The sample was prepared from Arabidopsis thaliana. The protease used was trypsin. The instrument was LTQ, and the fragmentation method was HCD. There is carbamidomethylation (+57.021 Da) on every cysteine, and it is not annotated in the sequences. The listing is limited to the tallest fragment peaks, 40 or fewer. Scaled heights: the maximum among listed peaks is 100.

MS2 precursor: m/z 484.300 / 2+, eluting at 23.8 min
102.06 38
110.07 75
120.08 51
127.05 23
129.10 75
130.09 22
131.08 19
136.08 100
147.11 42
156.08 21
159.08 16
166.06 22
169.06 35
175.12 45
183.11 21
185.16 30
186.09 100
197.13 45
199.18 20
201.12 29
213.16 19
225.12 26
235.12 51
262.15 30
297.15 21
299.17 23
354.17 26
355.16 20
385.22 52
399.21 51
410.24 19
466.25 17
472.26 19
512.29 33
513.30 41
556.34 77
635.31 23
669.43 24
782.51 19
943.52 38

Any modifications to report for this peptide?
No, none.

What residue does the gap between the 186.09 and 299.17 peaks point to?
Gap: 113.08 | Match: leucine or isoleucine (L/I) | Residue mass: 113.08

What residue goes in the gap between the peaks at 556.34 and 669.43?
The observed gap, 113.09, agrees with the residue mass of leucine or isoleucine (L/I), 113.08.

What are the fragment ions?
m/z 147.11: y1
m/z 556.34: y5
m/z 669.43: y6
m/z 782.51: y7
m/z 186.09: b2
m/z 299.17: b3
m/z 129.10: y1-H2O
m/z 130.09: y1-NH3
m/z 169.06: b2-NH3
m/z 297.15: PQA internal
m/z 410.24: IPQA internal

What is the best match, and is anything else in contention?
GQIIPQAIK - 0.99

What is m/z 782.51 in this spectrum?
m/z 782.51 is identified as y7, representing the last 7 residues (IIPQAIK), charge 1+.